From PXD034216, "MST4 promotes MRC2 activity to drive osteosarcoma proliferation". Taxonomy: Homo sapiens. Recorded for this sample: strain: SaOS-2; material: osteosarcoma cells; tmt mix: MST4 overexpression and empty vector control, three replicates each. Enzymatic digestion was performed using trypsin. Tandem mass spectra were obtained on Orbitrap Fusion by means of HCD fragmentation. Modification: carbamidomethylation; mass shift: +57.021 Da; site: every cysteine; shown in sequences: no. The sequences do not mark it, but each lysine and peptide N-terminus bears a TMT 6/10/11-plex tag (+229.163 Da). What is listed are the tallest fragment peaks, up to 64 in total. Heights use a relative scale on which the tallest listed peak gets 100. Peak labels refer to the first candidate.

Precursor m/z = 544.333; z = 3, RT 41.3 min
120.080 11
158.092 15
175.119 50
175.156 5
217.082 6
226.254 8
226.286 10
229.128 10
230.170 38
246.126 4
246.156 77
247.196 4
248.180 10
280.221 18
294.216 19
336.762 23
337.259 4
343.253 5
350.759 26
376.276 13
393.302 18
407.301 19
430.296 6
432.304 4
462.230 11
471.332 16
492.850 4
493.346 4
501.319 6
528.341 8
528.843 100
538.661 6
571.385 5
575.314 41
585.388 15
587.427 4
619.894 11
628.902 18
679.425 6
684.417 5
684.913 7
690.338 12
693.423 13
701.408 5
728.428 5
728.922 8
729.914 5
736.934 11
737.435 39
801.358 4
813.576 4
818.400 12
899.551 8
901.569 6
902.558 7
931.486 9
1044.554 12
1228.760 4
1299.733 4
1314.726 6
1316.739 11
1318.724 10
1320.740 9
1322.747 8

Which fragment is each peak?
y1-17: 158.09
y1: 175.12
internal-SE: 217.08
y2-17: 229.13
cleaved tag: 230.17
y2: 246.16
b1^2+: 294.22
b2^2+: 350.76
b3^2+: 407.30
y4: 462.23
b4^2+: 471.33
b5^2+: 528.84
p-17^3+: 538.66
y5: 575.31
b6^2+: 585.39
b1: 587.43
b7-18^2+: 619.89
b7^2+: 628.90
b8-18^2+: 684.42
b8-17^2+: 684.91
y6: 690.34
b8^2+: 693.42
y7: 818.40
y8: 931.49

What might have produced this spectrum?
* KLLQDISEAR	high